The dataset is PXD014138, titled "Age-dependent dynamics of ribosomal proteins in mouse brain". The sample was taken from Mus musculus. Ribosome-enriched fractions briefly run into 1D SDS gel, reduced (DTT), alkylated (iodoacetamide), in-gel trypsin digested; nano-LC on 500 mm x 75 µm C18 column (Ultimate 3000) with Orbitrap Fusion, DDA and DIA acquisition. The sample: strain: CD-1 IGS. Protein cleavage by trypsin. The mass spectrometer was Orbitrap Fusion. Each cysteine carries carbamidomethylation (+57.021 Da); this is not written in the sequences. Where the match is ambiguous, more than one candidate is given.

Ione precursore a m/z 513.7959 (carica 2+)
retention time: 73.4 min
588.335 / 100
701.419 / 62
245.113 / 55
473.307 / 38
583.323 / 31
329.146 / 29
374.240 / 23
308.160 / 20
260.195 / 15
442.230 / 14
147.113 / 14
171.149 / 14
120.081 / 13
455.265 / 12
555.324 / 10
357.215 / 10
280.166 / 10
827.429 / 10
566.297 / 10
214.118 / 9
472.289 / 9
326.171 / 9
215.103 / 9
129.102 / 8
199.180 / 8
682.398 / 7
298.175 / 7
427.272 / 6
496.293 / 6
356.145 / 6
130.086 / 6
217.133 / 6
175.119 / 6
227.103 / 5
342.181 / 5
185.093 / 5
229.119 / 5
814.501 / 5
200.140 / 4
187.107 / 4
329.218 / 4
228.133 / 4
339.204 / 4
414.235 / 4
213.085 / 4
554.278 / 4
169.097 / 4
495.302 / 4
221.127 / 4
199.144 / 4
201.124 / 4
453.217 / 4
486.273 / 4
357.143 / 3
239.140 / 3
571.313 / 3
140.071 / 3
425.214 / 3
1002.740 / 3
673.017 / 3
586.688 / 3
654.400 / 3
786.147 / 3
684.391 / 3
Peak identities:
147.113  y1
260.195  y2
374.240  y3
473.307  y4
588.335  y5
701.419  y6
814.501  y7
213.085  b2
326.171  b3
554.278  b5
129.102  y1-18
130.086  y1-17
357.215  y3-17
571.313  y5-17
684.391  y6-17
308.160  b3-18
185.093  a2
298.175  a3
187.107  int DV-28
200.140  int NL-28
201.124  int LD-28
214.118  int VN
215.103  int DV
228.133  int NL
229.119  int LD
329.146  int DVN
442.230  int LDVN
Peptide call: [Gln->pyro-Glu]-QTILDVNLK, probability 0.99
Precursor neutral mass: 1025.577 Da